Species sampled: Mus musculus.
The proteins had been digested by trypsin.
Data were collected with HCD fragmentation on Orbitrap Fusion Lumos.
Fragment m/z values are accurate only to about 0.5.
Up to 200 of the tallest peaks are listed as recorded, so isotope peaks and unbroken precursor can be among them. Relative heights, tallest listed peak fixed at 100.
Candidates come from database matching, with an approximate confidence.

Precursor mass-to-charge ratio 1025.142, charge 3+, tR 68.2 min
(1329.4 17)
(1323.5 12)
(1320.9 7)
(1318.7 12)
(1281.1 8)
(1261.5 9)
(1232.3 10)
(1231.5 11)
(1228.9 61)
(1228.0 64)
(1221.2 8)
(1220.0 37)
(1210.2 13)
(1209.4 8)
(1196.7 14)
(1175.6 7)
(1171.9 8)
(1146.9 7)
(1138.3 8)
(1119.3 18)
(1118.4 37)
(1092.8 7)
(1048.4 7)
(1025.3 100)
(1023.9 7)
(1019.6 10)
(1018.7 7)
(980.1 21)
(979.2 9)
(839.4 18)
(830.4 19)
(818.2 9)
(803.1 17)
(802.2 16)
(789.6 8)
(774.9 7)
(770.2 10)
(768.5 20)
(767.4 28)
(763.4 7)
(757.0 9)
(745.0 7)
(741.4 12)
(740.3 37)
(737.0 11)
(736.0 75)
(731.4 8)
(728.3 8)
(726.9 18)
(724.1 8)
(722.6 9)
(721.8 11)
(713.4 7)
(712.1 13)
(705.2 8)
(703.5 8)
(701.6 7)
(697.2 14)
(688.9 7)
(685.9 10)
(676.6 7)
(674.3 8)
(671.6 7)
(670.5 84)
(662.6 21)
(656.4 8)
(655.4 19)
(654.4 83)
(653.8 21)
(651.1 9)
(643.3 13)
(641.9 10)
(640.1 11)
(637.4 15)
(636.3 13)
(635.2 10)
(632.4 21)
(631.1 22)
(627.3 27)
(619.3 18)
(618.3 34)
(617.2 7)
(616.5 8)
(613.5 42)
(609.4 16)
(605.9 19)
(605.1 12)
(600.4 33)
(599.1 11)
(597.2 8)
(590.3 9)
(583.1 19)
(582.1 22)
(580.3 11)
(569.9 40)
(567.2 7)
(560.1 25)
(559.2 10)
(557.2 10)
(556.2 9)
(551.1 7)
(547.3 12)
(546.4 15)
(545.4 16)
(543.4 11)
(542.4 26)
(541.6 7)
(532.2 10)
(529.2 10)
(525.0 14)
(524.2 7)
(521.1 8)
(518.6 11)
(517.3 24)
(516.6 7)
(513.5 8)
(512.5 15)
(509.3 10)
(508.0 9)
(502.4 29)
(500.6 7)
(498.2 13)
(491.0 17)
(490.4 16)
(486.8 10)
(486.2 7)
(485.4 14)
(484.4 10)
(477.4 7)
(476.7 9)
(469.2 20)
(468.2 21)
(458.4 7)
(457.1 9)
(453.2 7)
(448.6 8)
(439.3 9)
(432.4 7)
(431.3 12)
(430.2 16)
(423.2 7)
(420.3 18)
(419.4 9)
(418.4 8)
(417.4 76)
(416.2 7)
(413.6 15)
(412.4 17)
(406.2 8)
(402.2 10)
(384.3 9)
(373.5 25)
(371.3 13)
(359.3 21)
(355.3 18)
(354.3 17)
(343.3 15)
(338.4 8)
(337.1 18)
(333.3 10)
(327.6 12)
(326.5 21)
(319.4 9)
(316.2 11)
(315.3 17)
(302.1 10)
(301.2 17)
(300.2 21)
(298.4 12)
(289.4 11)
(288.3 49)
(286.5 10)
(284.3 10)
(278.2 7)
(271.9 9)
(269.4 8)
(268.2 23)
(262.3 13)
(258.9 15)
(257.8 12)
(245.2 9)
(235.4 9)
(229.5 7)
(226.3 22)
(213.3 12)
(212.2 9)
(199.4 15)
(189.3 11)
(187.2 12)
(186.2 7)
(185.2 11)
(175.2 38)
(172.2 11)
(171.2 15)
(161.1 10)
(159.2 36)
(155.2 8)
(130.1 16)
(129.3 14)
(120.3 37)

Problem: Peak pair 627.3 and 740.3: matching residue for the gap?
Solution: The gap amounts to 113.0; the matching residue is leucine or isoleucine (L/I) at residue mass 113.1.

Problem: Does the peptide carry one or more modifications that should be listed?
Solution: Affirmative: carbamidomethylation on C20 and carbamidomethylation on C22.

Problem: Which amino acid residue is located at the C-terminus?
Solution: Residue: arginine (R).

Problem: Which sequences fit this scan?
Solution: MGHGDEIVLADANFPTSSIC(+57.02)QC(+57.02)GPVEIR
Chance of being right: 99%

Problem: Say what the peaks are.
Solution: 120.3 [F immonium], 175.2 [y1], 189.3 [b2], 288.3 [y2], 417.4 [y3], 418.4 [y3 M+1], 498.2 [b5], 516.6 [y4], 569.9 [b11++], 613.5 [y5], 627.3 [b6], 670.5 [y6], 671.6 [y6 M+1], 736.0 [b14++], 740.3 [b7], 741.4 [b7 M+1], 830.4 [y7], 839.4 [b8], 1118.4 [y20++ or y9], 1318.7 [y11], 1329.4 [b25++]

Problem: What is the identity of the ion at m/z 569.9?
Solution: The peak at m/z 569.9 is assigned to b11++, which represents the first 11 residues (MGHGDEIVLAD), charge 2+.

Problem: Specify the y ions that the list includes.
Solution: y1, y2, y3, y4, y5, y6, y7 and y11.

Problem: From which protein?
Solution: Fucose mutarotase (Fuom, Q8R2K1), residues 22 to 49.